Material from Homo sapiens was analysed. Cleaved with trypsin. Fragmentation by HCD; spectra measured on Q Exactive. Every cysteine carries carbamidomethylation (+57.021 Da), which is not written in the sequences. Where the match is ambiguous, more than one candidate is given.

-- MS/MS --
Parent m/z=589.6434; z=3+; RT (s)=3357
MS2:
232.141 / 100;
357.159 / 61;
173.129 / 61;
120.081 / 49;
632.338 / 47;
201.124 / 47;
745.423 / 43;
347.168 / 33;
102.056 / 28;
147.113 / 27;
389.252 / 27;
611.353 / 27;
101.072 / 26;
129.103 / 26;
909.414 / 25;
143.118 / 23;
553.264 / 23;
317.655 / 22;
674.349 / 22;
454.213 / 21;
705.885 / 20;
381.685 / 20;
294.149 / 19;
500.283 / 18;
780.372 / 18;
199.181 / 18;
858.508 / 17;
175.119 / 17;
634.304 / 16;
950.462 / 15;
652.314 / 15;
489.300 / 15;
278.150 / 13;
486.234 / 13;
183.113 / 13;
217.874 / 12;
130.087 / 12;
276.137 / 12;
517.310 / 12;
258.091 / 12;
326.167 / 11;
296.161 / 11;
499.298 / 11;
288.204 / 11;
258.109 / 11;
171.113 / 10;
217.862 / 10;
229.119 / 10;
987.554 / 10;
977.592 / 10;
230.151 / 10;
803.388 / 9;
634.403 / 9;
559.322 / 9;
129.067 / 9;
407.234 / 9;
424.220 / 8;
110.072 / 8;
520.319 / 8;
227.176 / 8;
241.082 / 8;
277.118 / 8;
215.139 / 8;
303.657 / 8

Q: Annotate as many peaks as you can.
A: 147.113 = y1 +K | 389.252 = y2 +K(gg) | 517.310 = y3 +Q | 632.338 = y4 +D | 745.423 = y5 +L | 858.508 = y6 +L | 987.554 = y7 +E | 705.885 = y11 2+ | 258.091 = b2 +CP | 357.159 = b3 +V | 454.213 = b4 +P | 652.314 = b6 +PT | 780.372 = b7 +Q | 909.414 = b8 +E | 129.103 = y1-H2O | 130.087 = y1-NH3 | 499.298 = y3-H2O | 500.283 = y3-NH3 | 634.304 = b6-H2O | 278.150 = PPT-H2O internal | 296.161 = PPT internal | 424.220 = PPTQ internal | 486.234 = DQK(gg) internal | 553.264 = PPTQE internal | 101.072 = Imm-Q | 102.056 = Imm-E

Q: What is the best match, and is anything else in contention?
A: CPVPPTQELLDQK(gg)K, very high, 98%

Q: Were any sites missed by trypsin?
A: Missed cleavages: none.

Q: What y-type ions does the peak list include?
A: y1, y2, y3, y4, y5, y6, y7 and y11.

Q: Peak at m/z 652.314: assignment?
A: The m/z 652.314 peak is b6, meaning the first 6 residues (CPVPPT), charge 1+.